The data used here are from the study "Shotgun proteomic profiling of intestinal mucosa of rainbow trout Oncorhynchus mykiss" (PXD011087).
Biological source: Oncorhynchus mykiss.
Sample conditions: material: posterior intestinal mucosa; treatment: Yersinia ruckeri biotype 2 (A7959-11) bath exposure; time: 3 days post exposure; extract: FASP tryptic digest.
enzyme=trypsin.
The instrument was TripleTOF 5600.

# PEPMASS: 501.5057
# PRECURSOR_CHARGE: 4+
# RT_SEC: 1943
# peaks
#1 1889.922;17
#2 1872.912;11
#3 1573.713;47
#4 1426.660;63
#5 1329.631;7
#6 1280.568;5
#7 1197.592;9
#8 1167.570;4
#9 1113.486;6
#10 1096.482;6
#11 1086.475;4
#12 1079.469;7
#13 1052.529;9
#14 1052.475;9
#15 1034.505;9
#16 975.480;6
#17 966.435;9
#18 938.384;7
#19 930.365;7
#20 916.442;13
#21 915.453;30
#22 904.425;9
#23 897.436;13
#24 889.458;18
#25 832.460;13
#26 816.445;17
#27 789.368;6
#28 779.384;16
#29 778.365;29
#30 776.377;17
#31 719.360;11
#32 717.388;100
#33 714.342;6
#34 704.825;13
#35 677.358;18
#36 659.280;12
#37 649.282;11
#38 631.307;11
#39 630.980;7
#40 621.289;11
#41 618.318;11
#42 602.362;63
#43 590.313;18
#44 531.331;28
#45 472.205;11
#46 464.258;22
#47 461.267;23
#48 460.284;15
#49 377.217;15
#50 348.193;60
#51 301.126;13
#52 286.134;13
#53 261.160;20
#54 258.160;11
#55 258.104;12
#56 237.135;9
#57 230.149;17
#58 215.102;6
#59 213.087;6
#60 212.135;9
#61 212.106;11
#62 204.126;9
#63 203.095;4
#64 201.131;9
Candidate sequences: {"LSTKFPNYHHTSEISGGK": "very high, 99%"}
PTMs: none
Elemental formula: C89H135N25O28
Cleavages seen: 11 of 17
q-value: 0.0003
Neutral mass: 2001.994 Da
Order not fixed by the main ion series: S2-K4, N7-Y8, H10-T11, G16-K18
Labelled peaks: y3 (261.16), y4 (348.19), y5 (461.27), y6 (590.31), y7 (677.36), y9 (915.45), y10 (1052.53), y12 (1329.63), y13 (1426.66), y14 (1573.71), y17 (1889.92), y9-H2O (897.44), y10-H2O (1034.51), y13-H2O²⁺ (704.83), y14-H2O²⁺ (778.37), y17-NH3 (1872.91), internal TKF (377.22), internal PNYHH (649.28)